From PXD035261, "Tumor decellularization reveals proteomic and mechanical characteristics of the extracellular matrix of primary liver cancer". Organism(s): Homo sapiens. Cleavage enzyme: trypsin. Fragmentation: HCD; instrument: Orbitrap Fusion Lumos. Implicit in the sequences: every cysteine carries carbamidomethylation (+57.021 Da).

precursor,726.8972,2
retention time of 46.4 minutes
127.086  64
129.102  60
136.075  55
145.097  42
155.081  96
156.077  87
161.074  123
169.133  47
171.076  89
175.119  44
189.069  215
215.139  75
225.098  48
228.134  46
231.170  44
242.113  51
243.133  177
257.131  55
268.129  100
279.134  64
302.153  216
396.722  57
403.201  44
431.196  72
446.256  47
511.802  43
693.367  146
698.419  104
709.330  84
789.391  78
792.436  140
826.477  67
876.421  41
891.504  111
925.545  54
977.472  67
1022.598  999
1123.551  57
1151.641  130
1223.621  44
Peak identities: [(1022.598, "y9"), (302.153, "b3"), (189.069, "b2"), (243.133, "internal-LE"), (693.367, "internal-PVQRPD"), (1151.641, "y10"), (161.074, "a2"), (698.419, "y6"), (215.139, "internal-LE-CO"), (431.196, "b4"), (826.477, "y7"), (1123.551, "b10"), (925.545, "y8"), (228.134, "internal-VQ"), (403.201, "a4"), (231.170, "y2"), (511.802, "y9++")]
ID: GMLEPVQRPDVVL
P(correct): 0.99
Chemical formula: C64H109N17O19S | Calculated monoisotopic mass: 1451.7806 Da | Error: -0.5 ppm | Intensity explained: 62% | Cleavages seen: 8 of 12 | Peptide ends: one end was not made by the enzyme